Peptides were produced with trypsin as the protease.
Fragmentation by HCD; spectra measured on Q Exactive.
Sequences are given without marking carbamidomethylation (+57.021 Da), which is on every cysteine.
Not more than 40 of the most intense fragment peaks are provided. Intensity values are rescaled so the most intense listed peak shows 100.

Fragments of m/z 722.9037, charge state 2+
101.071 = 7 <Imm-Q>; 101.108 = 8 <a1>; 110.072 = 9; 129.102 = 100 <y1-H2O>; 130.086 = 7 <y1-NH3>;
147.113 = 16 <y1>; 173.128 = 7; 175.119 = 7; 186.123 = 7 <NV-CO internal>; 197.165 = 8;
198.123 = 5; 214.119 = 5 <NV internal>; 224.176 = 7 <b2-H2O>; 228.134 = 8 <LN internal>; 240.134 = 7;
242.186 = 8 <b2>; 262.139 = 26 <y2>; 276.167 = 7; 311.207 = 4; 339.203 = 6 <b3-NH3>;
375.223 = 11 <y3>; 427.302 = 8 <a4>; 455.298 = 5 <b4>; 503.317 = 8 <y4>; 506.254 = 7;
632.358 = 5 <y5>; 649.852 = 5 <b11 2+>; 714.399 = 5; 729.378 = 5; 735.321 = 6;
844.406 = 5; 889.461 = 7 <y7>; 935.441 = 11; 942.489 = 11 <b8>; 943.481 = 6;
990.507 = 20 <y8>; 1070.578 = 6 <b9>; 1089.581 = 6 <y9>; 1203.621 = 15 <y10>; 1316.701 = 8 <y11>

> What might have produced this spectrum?
KLNVTEQEKIDK
Assignment confidence: almost certain
Not ruled out: none found

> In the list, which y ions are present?
y1, y2, y3, y4, y5, y7, y8, y9, y10 and y11.

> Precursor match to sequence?
Theory gives m/z 722.9039; the error is then -0.3 ppm.

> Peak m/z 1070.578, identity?
The m/z 1070.578 peak is b9, meaning the first 9 residues (KLNVTEQEK), charge 1+.

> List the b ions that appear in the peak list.
b2, b4, b8, b9 and b11.